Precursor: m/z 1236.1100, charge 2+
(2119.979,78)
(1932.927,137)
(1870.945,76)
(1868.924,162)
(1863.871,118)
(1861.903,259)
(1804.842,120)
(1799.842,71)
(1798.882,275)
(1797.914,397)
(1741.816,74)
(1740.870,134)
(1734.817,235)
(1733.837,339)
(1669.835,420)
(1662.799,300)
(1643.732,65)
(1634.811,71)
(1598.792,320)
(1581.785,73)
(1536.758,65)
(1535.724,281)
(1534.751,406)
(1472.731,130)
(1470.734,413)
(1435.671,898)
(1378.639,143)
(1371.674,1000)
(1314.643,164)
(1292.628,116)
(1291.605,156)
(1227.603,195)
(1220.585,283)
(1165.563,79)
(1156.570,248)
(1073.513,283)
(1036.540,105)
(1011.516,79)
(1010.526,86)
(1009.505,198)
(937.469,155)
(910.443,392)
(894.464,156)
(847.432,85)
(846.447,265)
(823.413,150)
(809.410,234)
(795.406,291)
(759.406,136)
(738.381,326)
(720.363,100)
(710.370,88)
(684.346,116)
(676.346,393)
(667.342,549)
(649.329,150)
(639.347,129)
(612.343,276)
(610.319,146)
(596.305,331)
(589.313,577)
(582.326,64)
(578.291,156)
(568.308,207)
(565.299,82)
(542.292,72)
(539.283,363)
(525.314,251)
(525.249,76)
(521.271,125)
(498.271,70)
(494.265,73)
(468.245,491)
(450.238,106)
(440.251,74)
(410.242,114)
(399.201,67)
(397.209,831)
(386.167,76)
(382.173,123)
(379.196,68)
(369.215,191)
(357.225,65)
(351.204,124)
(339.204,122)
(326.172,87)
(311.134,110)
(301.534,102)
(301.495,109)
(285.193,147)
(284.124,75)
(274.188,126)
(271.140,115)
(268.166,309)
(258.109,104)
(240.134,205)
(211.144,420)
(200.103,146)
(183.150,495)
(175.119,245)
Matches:
1) AAPLGEAGAAQVGSAFYSFSPAM(ox)VR (prob. 99%)
Mods: oxidation on M23; Calculated mass: 2470.1951 Da; Share of listed intensity explained: 68%; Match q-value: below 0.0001; Observed mass: 2470.205 Da; Residues the ladder does not order: A1-P3, L4-G5, P21-M23
What each peak is: 175.119 y1; 200.103 internal-AGA; 240.134 b3; 258.109 internal-GEA; 268.166 internal-PLG; 271.140 internal-AAQ; 274.188 y2; 339.204 internal-APLG; 357.225 y3-CH4SO; 382.173 internal-AFY; 397.209 internal-PLGE; 410.242 b5; 468.245 internal-PLGEA; 521.271 b6-H2O; 525.314 y5-CH4SO; 539.283 b6; 582.326 a7; 589.313 y5; 610.319 b7; 612.343 y6-CH4SO; 639.347 a8; 649.329 b8-H2O; 667.342 b8; 676.346 y6; 720.363 b9-H2O; 738.381 b9; 809.410 b10; 823.413 y7; 846.447 y8-CH4SO; 910.443 y8; 937.469 b11; 1009.505 y9-CH4SO; 1036.540 b12; 1073.513 y9; 1156.570 y23-NH3^2+; 1220.585 y10; 1227.603 precursor-NH3^2+; 1291.605 y11; 1314.643 y12-CH4SO; 1371.674 y13-CH4SO; 1378.639 y12; 1435.671 y13; 1470.734 y14-CH4SO; 1534.751 y14; 1598.792 y15-CH4SO; 1662.799 y15; 1669.835 y16-CH4SO; 1733.837 y16; 1740.870 y17-CH4SO; 1861.903 y18; 1868.924 y19-CH4SO; 1932.927 y19

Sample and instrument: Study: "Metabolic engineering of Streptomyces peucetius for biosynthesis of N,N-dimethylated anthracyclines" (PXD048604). Species: Streptomyces peucetius subsp. caesius. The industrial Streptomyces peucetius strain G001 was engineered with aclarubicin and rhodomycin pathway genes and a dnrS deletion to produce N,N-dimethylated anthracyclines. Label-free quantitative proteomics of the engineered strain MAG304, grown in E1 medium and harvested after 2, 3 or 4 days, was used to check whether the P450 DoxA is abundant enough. The protease here was trypsin. Mass spectrometer: Q Exactive HF. Fragmentation method: HCD.